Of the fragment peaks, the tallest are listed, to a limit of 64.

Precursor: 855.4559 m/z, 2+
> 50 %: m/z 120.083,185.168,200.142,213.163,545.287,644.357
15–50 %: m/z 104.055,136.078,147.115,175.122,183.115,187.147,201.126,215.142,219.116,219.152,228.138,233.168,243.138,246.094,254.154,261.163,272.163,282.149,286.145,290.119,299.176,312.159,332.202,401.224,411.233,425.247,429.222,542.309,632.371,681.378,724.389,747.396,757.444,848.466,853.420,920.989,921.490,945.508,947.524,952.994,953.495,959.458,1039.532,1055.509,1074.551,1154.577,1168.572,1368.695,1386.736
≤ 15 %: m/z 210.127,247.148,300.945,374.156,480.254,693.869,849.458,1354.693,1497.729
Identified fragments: {"147.115": "y1 +K", "724.389": "y6", "853.420": "y7 +E", "1039.532": "y9 +SV", "1168.572": "y10 +E", "1368.695": "y12 +SL", "1497.729": "y13 +E", "213.163": "b2 +VI", "411.233": "b4-18", "185.168": "a2", "104.055": "imm(M)", "120.083": "imm(F)"}
Peptide matches:
  VIESLESVEMAEFVK, 0.90
PTMs: none | Backbone bonds with an ion: 7 of 14 | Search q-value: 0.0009 | Measured neutral mass: 1708.897 Da | Order not shown by the fragments: V1-I2, S4-L5, S7-V8, M10-V14

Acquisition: Recorded for this sample: material: bacterial cells; medium: meat simulation medium; time: exponential growth phase. Proteins were subjected to digestion with trypsin. These are HCD spectra acquired on Q Exactive HF-X.